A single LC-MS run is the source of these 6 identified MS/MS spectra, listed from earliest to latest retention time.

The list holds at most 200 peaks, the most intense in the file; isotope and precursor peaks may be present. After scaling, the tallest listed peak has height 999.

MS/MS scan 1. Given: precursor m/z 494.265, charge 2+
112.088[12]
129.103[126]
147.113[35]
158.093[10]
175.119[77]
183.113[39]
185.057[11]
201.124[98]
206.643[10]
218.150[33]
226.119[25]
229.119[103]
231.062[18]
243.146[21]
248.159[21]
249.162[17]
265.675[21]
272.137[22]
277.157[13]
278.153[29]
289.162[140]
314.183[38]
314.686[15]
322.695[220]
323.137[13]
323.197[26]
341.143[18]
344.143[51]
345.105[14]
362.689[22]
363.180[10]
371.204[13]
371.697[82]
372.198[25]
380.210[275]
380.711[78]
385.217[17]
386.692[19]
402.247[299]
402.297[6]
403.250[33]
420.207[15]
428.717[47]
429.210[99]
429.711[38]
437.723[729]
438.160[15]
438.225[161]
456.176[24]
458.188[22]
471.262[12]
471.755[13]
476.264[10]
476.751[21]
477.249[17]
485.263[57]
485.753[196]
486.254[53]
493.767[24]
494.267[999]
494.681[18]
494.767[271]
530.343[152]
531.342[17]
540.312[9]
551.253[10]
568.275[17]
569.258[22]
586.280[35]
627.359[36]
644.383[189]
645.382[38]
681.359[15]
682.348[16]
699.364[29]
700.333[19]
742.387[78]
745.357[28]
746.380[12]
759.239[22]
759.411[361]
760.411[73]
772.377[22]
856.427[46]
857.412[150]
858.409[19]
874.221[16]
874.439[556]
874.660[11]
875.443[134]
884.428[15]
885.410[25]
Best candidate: IDDNKINR
Est. probability: 99%
Calculated mass: 986.5145 Da
Order not fixed by the main ion series: none
Labelled peaks: 494.267 -> precursor^2, 437.723 -> y7^2, 874.439 -> y7, 759.411 -> y6, 402.247 -> y3, 380.210 -> y6^2, 494.767 -> precursor^2+i, 322.695 -> y5^2, 485.753 -> precursor-NH3^2, 644.383 -> y5, 438.225 -> y7^2+i, 530.343 -> y4, 857.412 -> y7-NH3, 289.162 -> y2, 875.443 -> y7+i, 229.119 -> b2, 429.210 -> y7-NH3^2, 201.124 -> a2, 371.697 -> y6-NH3^2, 380.711 -> y6^2+i, 742.387 -> y6-NH3, 175.119 -> y1, 760.411 -> y6+i, 485.263 -> precursor-H2O^2, 486.254 -> precursor-NH3^2+i, 344.143 -> b3, 428.717 -> y7-H2O^2, 856.427 -> y7-H2O, 645.382 -> y5+i, 314.183 -> y5-NH3^2, 429.711 -> y7-NH3^2+i, 627.359 -> y5-NH3, 586.280 -> b5, 403.250 -> y3+i, 699.364 -> b6, 323.197 -> y5^2+i, 372.198 -> y6-NH3^2+i, 569.258 -> b5-NH3, 458.188 -> b4, 272.137 -> y2-NH3, 265.675 -> y4^2, 243.146 -> internal-NK, 858.409 -> y7-NH3+i, 231.062 -> internal-DD, 531.342 -> y4+i, 385.217 -> y3-NH3, 568.275 -> b5-H2O, 682.348 -> b6-NH3, 681.359 -> b6-H2O, 314.686 -> y5-NH3^2+i, 345.105 -> internal-DDN, 371.204 -> y6-H2O^2, 112.088 -> imm R-NH3, 158.093 -> y1-NH3

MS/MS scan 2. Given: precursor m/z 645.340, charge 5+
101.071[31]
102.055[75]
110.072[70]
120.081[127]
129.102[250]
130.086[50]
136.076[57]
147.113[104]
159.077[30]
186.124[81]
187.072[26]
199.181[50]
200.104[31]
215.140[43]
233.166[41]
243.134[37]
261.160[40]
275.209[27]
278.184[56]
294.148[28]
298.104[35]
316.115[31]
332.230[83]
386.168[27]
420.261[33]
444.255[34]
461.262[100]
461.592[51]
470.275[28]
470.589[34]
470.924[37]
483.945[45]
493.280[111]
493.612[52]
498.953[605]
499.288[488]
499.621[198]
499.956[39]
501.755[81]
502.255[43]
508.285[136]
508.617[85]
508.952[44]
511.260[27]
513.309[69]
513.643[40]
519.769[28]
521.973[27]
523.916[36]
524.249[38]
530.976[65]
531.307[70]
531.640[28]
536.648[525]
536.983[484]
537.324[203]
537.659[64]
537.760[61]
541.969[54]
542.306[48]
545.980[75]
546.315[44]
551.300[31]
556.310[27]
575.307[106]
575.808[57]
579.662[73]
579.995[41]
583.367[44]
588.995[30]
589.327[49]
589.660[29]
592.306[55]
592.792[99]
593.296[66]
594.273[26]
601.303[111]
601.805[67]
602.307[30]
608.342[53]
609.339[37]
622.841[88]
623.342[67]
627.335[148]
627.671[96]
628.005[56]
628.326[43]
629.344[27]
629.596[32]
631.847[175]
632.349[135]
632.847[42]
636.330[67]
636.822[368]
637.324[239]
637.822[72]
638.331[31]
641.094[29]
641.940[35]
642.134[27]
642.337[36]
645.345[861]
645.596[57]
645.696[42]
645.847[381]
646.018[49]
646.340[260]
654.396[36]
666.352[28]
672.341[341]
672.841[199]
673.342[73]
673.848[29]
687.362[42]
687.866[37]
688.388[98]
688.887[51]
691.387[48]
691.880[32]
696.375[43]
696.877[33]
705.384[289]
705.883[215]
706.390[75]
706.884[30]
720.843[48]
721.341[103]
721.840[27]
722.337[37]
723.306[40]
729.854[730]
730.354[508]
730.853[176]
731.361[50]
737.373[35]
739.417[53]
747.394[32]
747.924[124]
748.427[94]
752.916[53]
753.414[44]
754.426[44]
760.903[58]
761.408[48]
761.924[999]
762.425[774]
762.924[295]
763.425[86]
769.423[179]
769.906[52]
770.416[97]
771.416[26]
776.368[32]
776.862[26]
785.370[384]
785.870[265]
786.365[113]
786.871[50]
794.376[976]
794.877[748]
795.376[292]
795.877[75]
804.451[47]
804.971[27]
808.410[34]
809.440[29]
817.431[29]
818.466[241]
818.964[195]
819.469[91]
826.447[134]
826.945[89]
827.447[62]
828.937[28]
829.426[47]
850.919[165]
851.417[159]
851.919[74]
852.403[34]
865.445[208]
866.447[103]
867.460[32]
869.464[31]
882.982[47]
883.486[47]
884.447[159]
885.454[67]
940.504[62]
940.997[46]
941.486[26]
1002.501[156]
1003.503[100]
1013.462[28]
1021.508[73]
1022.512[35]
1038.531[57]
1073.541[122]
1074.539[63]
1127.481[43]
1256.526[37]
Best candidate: ALREIADDHKLFLIEDAAQAHGAEFEGKK
Est. probability: 99%
Calculated mass: 3221.6469 Da
Order not fixed by the main ion series: A1-E4, I5-A6, G22-A23, F25-E26
Labelled peaks: 761.924 -> b13^2, 794.376 -> y15^2, 762.425 -> b13^2+i, 794.877 -> y15^2+i, 729.854 -> y14^2, 730.354 -> y14^2+i, 785.370 -> y15-H2O^2, 636.822 -> y12^2, 672.341 -> y13^2, 762.924 -> b13^2+2i, 795.376 -> y15^2+2i, 705.384 -> b12^2, 785.870 -> y15-H2O^2+i, 129.102 -> y1-H2O, 818.466 -> b14^2, 637.324 -> y12^2+i, 705.883 -> b12^2+i, 865.445 -> y8, 672.841 -> y13^2+i, 818.964 -> b14^2+i, 769.423 -> b7, 730.853 -> y14^2+2i, 631.847 -> b11^2, 850.919 -> y16^2, 851.417 -> y16^2+i, 884.447 -> b8, 1002.501 -> y9, 627.335 -> b16^3, 508.285 -> b13^3, 632.349 -> b11^2+i, 120.081 -> imm F, 1073.541 -> y10, 786.365 -> y15-H2O^2+2i, 601.303 -> y11^2, 575.307 -> b10^2, 147.113 -> y1, 866.447 -> y8+i, 721.341 -> y14-NH3^2, 1003.503 -> y9+i, 592.792 -> y11-NH3^2, 627.671 -> b16^3+i, 819.469 -> b14^2+2i, 622.841 -> b11-H2O^2, 763.425 -> b13^2+3i, 508.617 -> b13^3+i, 332.230 -> y3, 501.755 -> y9^2, 186.124 -> internal-GK, 795.877 -> y15^2+3i, 102.055 -> imm E, 545.980 -> b14^3, 706.390 -> b12^2+2i, 851.919 -> y16^2+2i, 673.342 -> y13^2+2i, 1021.508 -> b9, 637.822 -> y12^2+2i, 110.072 -> imm H, 601.805 -> y11^2+i, 623.342 -> b11-H2O^2+i, 885.454 -> b8+i, 593.296 -> y11-NH3^2+i, 1074.539 -> y10+i, 940.504 -> b16^2, 575.808 -> b10^2+i, 628.005 -> b16^3+2i, 608.342 -> y5, 752.916 -> b13-H2O^2, 786.871 -> y15-H2O^2+3i, 731.361 -> y14^2+3i, 130.086 -> y1-NH3, 589.327 -> b15^3+i, 720.843 -> y14-H2O^2, 882.982 -> b15^2, 829.426 -> b23^3, 883.486 -> b15^2+i, 508.952 -> b13^3+2i, 753.414 -> b13-H2O^2+i, 546.315 -> b14^3+i, 215.140 -> internal-EI-CO, 696.375 -> b12-H2O^2, 502.255 -> y9^2+i, 632.847 -> b11^2+2i, 233.166 -> internal-LF-CO, 261.160 -> internal-LF, 243.134 -> internal-EI, 722.337 -> y14-NH3^2+2i, 470.924 -> b12^3+i, 654.396 -> b6, 1022.512 -> b9+i, 298.104 -> internal-EDA-H2O, 470.589 -> b12^3, 696.877 -> b12-H2O^2+i, 101.071 -> imm Q, 316.115 -> internal-EDA, 200.104 -> internal-AQ, 588.995 -> b15^3, 159.077 -> internal-AD-CO, 602.307 -> y11^2+2i, 589.660 -> b15^3+2i, 673.848 -> y13^2+3i, 470.275 -> b4, 386.168 -> internal-DAAQ, 275.209 -> y2, 721.840 -> y14-NH3^2+i, 511.260 -> b9^2, 187.072 -> internal-AD

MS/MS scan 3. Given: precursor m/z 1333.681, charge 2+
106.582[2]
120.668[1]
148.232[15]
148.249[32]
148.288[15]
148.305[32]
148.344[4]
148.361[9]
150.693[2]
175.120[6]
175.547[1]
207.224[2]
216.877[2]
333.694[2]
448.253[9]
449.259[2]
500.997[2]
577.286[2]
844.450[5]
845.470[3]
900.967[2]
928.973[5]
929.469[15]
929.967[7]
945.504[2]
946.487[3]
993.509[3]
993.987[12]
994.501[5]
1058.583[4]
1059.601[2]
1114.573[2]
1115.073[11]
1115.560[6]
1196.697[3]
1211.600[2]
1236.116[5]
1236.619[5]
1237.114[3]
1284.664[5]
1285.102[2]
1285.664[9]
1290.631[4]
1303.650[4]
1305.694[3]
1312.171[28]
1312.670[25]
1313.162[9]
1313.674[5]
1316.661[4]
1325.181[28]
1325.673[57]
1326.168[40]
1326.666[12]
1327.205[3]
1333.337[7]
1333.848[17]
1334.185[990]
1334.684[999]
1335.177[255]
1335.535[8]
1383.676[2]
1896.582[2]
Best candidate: VPLEIEEGNNMRPELTPAVETTAR
Est. probability: 90%
Calculated mass: 2665.3381 Da
Order not fixed by the main ion series: V1-E4, I5-E6, G8-R12, P13-E14, P17-V19, T21-A23
Labelled peaks: 1325.673 -> precursor-NH3^2+i, 1326.168 -> precursor-NH3^2+2i, 1325.181 -> precursor-NH3^2, 1326.666 -> precursor-NH3^2+3i, 448.253 -> y4, 175.120 -> y1, 1284.664 -> y12, 844.450 -> y8, 928.973 -> y17^2, 1058.583 -> y10, 993.509 -> y18^2, 945.504 -> y9, 1114.573 -> y20^2, 449.259 -> y4+i, 577.286 -> y5

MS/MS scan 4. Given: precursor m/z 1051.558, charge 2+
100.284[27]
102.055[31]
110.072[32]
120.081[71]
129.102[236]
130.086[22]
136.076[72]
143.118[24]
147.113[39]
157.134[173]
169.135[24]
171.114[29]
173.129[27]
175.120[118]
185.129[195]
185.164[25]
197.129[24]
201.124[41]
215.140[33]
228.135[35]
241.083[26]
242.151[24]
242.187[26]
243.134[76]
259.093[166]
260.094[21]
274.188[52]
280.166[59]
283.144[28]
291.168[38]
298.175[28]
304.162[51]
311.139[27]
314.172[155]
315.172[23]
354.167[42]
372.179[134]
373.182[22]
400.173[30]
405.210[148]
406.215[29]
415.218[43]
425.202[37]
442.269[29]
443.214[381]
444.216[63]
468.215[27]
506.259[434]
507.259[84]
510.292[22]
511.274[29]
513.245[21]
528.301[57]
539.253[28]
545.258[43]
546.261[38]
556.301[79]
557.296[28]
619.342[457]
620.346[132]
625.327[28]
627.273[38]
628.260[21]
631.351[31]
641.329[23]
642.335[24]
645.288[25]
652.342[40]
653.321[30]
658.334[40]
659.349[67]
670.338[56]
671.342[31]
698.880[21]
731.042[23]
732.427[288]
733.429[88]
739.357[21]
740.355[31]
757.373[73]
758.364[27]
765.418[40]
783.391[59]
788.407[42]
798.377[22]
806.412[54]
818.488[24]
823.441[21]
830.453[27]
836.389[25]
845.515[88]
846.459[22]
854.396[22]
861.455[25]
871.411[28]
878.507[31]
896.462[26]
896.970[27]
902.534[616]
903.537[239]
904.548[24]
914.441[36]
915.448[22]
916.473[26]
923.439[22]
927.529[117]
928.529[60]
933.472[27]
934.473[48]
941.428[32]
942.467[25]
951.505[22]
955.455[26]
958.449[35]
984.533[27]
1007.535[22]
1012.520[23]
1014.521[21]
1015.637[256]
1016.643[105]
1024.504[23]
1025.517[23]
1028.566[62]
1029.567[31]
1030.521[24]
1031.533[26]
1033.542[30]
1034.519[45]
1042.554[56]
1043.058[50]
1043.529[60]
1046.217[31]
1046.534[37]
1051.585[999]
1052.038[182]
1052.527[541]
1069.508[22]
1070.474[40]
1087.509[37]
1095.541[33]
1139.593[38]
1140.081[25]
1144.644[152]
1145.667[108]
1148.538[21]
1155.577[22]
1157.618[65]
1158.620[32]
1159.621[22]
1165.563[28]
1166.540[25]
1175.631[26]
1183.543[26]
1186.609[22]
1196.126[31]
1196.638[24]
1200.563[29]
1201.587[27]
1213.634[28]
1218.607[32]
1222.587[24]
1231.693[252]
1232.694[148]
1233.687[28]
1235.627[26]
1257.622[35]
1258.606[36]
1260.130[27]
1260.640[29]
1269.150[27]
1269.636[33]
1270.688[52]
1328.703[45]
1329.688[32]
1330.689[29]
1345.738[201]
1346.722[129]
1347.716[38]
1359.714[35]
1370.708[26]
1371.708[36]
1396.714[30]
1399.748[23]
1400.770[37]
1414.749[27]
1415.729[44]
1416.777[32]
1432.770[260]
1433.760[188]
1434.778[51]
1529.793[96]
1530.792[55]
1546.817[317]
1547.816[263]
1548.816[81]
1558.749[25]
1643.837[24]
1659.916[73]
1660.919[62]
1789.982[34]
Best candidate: AIEELNSNSEIGLIITTER
Est. probability: 99%
Calculated mass: 2101.0903 Da
Order not fixed by the main ion series: A1-I2, E10-I11
Labelled peaks: 902.534 -> y8, 619.342 -> y5, 506.259 -> y4, 443.214 -> b4, 1546.817 -> y14, 732.427 -> y6, 1432.770 -> y13, 1231.693 -> y11, 903.537 -> y8+i, 1345.738 -> y12, 185.129 -> b2, 157.134 -> a2, 259.093 -> internal-EE, 314.172 -> b3, 405.210 -> y3, 1232.694 -> y11+i, 372.179 -> internal-IEE, 620.346 -> y5+i, 175.120 -> y1, 1529.793 -> y14-NH3, 845.515 -> y7, 733.429 -> y6+i, 507.259 -> y4+i, 556.301 -> b5, 243.134 -> internal-IE, 757.373 -> b7, 444.216 -> b4+i, 528.301 -> a5, 670.338 -> b6, 1042.554 -> precursor-H2O^2, 1530.792 -> y14-NH3+i, 304.162 -> y2, 1043.058 -> precursor-H2O^2+i, 1328.703 -> y12-NH3, 1415.729 -> y13-NH3, 415.218 -> a4, 354.167 -> internal-IEE-H2O, 1070.474 -> b10-NH3, 425.202 -> b4-H2O, 228.135 -> internal-LN, 958.449 -> b9, 215.140 -> internal-IT, 941.428 -> b9-NH3, 740.355 -> b7-NH3, 102.055 -> imm E, 671.342 -> b6+i, 653.321 -> b6-NH3, 406.215 -> y3+i, 171.114 -> internal-IG, 1233.687 -> y11+2i, 871.411 -> b8, 830.453 -> y15^2, 1414.749 -> y13-H2O, 1183.543 -> b11-NH3, 241.083 -> internal-EE-H2O, 904.548 -> y8+2i, 197.129 -> internal-IT-H2O, 143.118 -> internal-IG-CO, 315.172 -> b3+i, 854.396 -> b8-NH3, 1007.535 -> y18-NH3^2, 373.182 -> internal-IEE+i, 260.094 -> internal-EE+i, 739.357 -> b7-H2O
Probable co-eluting peptide: AGTTHALLIENNPKSPNSSQEVFTPVTVLETPDVTVAGIR, charge 4, m/z 1051.56; its peaks: 652.342 -> b7, 878.507 -> b9, 927.529 -> y9, 1157.618 -> y11, 1547.816 -> b15

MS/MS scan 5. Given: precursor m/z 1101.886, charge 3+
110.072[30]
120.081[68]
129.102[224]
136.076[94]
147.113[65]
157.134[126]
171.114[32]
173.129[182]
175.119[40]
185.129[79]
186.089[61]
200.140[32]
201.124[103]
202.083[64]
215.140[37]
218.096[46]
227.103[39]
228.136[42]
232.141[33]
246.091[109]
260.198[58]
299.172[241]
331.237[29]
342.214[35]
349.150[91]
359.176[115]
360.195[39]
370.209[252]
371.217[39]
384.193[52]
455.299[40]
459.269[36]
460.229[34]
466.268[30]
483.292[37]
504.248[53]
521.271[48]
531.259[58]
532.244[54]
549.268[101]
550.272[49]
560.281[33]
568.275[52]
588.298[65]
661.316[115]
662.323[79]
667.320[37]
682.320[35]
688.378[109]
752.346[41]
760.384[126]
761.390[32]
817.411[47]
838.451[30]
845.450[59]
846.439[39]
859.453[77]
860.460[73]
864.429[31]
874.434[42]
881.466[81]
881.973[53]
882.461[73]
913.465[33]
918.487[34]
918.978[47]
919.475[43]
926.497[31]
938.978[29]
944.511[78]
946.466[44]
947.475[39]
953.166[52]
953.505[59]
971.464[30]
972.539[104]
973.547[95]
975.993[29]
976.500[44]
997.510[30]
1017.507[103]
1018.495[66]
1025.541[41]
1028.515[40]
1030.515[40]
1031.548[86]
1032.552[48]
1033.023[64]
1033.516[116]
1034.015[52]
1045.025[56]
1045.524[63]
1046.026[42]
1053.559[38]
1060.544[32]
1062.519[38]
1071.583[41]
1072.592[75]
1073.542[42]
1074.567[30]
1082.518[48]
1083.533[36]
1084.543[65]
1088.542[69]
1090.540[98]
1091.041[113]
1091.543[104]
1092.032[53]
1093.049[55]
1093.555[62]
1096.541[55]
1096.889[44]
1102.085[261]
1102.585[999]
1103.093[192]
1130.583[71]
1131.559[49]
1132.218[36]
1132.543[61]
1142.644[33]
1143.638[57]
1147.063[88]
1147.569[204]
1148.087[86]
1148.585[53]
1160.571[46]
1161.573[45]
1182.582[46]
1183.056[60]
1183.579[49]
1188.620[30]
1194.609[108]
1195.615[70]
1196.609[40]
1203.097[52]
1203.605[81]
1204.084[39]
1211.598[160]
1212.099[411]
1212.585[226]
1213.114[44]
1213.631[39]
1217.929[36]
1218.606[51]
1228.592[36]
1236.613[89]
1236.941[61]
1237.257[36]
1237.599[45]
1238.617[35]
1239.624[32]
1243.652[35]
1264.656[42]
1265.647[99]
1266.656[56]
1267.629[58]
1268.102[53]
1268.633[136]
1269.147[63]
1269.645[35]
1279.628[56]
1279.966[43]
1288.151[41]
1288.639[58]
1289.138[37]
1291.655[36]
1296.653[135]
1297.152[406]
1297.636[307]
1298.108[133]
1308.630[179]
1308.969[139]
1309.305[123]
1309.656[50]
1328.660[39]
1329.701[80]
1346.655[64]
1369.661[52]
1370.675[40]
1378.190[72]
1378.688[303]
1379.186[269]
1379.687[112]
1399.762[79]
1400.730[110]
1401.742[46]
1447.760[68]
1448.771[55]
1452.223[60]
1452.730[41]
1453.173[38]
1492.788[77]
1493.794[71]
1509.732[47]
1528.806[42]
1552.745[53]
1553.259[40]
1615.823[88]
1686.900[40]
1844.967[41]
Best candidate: SISNFYGIELDNDETINLAYSVEKEVQGR
Est. probability: 90%
Calculated mass: 3302.5943 Da
Order not fixed by the main ion series: S1-I2, S3-F5, G7-I8, E14-I16, N17-L18, E23-E25
Labelled peaks: 1212.099 -> y21^2+i, 1297.152 -> y23^2+i, 299.172 -> internal-NLA, 1147.569 -> y20^2+i, 173.129 -> a2, 1211.598 -> y21^2, 1296.653 -> y23^2, 1033.516 -> y18^2+i, 1091.041 -> y19^2+i, 1194.609 -> y10, 1091.543 -> y19^2+2i, 201.124 -> b2, 549.268 -> b5, 1265.647 -> y11, 1090.540 -> y19^2, 136.076 -> imm Y, 349.150 -> internal-SNF, 1147.063 -> y20^2, 1031.548 -> y9, 1203.605 -> y21-NH3^2+i, 944.511 -> y8, 1492.788 -> y13, 1378.190 -> y24^2, 1493.794 -> y13+i, 1195.615 -> y10+i, 120.081 -> imm F, 1033.023 -> y18^2, 845.450 -> y7, 531.259 -> b5-H2O, 1266.656 -> y11+i, 532.244 -> b5-NH3, 1369.661 -> y24-NH3^2, 384.193 -> b4-H2O, 1203.097 -> y21-NH3^2, 1034.015 -> y18^2+2i, 550.272 -> b5+i, 1032.552 -> y9+i, 521.271 -> a5, 976.500 -> y17^2+i, 1288.151 -> y23-NH3^2, 175.119 -> y1, 1196.609 -> y10+2i, 360.195 -> y3, 459.269 -> y4, 918.487 -> y16^2, 232.141 -> y2, 864.429 -> b8-H2O, 926.497 -> y8-H2O, 975.993 -> y17^2
Probable co-eluting peptide: NMITGASQADAAVLVVNVDDAK, charge 2, m/z 1101.56; its peaks: 147.113 -> y1, 246.091 -> b2, 359.176 -> b3, 661.316 -> y6, 760.384 -> y7, 859.453 -> y8, 972.539 -> y9, 1142.644 -> y11

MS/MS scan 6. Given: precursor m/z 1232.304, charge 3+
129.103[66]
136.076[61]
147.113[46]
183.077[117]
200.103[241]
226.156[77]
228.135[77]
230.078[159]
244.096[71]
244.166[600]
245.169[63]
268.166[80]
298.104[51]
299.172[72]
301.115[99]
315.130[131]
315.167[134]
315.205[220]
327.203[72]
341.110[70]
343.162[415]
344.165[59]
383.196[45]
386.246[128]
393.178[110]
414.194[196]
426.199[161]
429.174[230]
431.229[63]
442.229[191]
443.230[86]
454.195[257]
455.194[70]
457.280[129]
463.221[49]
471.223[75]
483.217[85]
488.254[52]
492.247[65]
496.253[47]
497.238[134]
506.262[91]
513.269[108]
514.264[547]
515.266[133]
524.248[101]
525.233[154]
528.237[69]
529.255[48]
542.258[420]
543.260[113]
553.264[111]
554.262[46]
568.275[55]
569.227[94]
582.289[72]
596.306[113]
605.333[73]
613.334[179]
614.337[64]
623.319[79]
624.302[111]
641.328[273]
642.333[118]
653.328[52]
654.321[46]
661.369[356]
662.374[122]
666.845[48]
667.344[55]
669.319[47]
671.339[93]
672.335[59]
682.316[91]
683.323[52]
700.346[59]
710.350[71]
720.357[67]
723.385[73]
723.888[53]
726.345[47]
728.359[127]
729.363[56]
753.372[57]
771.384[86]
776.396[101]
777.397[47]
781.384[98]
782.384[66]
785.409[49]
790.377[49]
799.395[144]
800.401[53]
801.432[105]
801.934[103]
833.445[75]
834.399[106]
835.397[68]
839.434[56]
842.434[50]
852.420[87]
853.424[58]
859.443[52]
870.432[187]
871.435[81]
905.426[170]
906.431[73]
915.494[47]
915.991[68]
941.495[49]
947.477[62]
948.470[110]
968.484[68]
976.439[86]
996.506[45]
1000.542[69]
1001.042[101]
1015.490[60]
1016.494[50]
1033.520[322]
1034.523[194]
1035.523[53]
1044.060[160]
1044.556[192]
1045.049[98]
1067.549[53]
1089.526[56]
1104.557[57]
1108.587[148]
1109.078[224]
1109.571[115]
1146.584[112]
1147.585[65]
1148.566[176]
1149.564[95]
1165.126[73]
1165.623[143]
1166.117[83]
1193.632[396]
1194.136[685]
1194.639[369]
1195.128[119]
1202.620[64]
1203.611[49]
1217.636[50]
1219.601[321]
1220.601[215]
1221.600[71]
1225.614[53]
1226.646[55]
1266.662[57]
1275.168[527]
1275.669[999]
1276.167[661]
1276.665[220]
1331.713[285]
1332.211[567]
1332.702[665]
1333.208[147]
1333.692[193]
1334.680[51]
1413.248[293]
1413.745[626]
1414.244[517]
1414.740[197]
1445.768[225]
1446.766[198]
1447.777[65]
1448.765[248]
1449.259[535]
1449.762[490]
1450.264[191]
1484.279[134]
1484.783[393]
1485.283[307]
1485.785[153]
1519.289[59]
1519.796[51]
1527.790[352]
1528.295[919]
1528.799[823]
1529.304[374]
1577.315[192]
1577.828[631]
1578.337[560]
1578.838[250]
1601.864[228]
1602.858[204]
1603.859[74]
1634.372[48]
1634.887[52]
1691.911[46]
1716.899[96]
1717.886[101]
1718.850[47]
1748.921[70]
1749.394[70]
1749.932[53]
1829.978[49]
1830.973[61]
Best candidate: AQDGGIVSAAYIYGLESGLLDGVIIADKEDGFAAAPK
Est. probability: 99%
Calculated mass: 3693.8778 Da
Order not fixed by the main ion series: A1-Q2, G18-L19, G22-V23, G31-F32
Labelled peaks: 1275.669 -> y25^2+i, 1528.295 -> y30^2+i, 1528.799 -> y30^2+2i, 1194.136 -> y24^2+i, 1332.702 -> y26^2+2i, 1276.167 -> y25^2+2i, 1577.828 -> y31^2+i, 1413.745 -> y27^2+i, 244.166 -> y2, 1332.211 -> y26^2+i, 1578.337 -> y31^2+2i, 514.264 -> a6, 1449.259 -> y28^2+i, 1275.168 -> y25^2, 1414.244 -> y27^2+2i, 1449.762 -> y28^2+2i, 542.258 -> b6, 343.162 -> internal-DGGI, 1193.632 -> y24^2, 1484.783 -> y29^2+i, 1529.304 -> y30^2+3i, 1194.639 -> y24^2+2i, 661.369 -> y7, 1527.790 -> y30^2, 1033.520 -> y10, 1219.601 -> y12, 1485.283 -> y29^2+2i, 1413.248 -> y27^2, 1331.713 -> y26^2, 641.328 -> b7, 1578.838 -> y31^2+3i, 1448.765 -> y28^2, 200.103 -> b2, 429.174 -> b5, 1601.864 -> y16, 1445.768 -> y14, 1276.665 -> y25^2+3i, 315.205 -> y3, 1220.601 -> y12+i, 1602.858 -> y16+i, 1446.766 -> y14+i, 1414.740 -> y27^2+3i, 1034.523 -> y10+i, 1577.315 -> y31^2, 1044.556 -> y21^2+i, 1450.264 -> y28^2+3i, 870.432 -> b10, 613.334 -> a7, 1148.566 -> y11, 905.426 -> y9, 1044.060 -> y21^2, 230.078 -> internal-DGG, 525.233 -> b6-NH3, 1485.785 -> y29^2+3i, 1108.587 -> y22^2, 1333.208 -> y26^2+3i, 799.395 -> b9, 1165.623 -> y23^2+i, 315.167 -> internal-ADK, 497.238 -> internal-YIYG, 1484.279 -> y29^2, 515.266 -> a6+i, 315.130 -> b3, 457.280 -> y5, 386.246 -> y4, 728.359 -> b8, 662.374 -> y7+i, 642.333 -> b7+i, 183.077 -> b2-NH3, 543.260 -> b6+i, 1146.584 -> b12, 624.302 -> b7-NH3, 393.178 -> internal-SAAY, 801.432 -> y16^2, 801.934 -> y16^2+i, 776.396 -> y8, 524.248 -> b6-H2O, 1001.042 -> y20^2+i, 301.115 -> internal-QDG, 1045.049 -> y21^2+2i, 781.384 -> b9-H2O, 1716.899 -> y17, 1149.564 -> y11+i, 852.420 -> b10-H2O, 1166.117 -> y23^2+2i, 871.435 -> b10+i, 623.319 -> b7-H2O, 226.156 -> y2-H2O, 228.135 -> internal-GGI, 1603.859 -> y16+2i, 723.385 -> y14^2, 1165.126 -> y23^2, 906.431 -> y9+i, 327.203 -> internal-GGIV, 710.350 -> b8-H2O, 1221.600 -> y12+2i, 1000.542 -> y20^2, 915.991 -> y18^2+i, 782.384 -> b9-H2O+i, 129.103 -> y1-H2O, 1147.585 -> b12+i, 1447.777 -> y14+2i, 614.337 -> a7+i, 245.169 -> y2+i, 1830.973 -> y18+i, 136.076 -> imm Y, 1015.490 -> b11-H2O, 1519.289 -> y30-NH3^2, 344.165 -> internal-DGGI+i, 853.424 -> b10-H2O+i, 1266.662 -> y25-NH3^2, 729.363 -> b8+i, 1226.646 -> precursor-NH3^3, 667.344 -> y13^2+i, 1035.523 -> y10+2i, 723.888 -> y14^2+i, 800.401 -> b9+i, 1519.796 -> y30-NH3^2+i, 298.104 -> b3-NH3, 1016.494 -> b11-H2O+i, 842.434 -> a10, 1829.978 -> y18, 463.221 -> internal-YGLE, 666.845 -> y13^2, 915.494 -> y18^2, 777.397 -> y8+i, 147.113 -> y1

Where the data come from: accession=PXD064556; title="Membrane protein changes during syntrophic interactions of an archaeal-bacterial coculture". Organisms in this study: Nitratidesulfovibrio vulgaris str. Hildenborough and Methanococcus maripaludis S2. Sample details: treatment: monoculture; material: whole cells; medium: CCMA medium, anaerobic, 37 °C; time: stationary phase. Digest: trypsin. Acquisition: HCD on Orbitrap Exploris 480.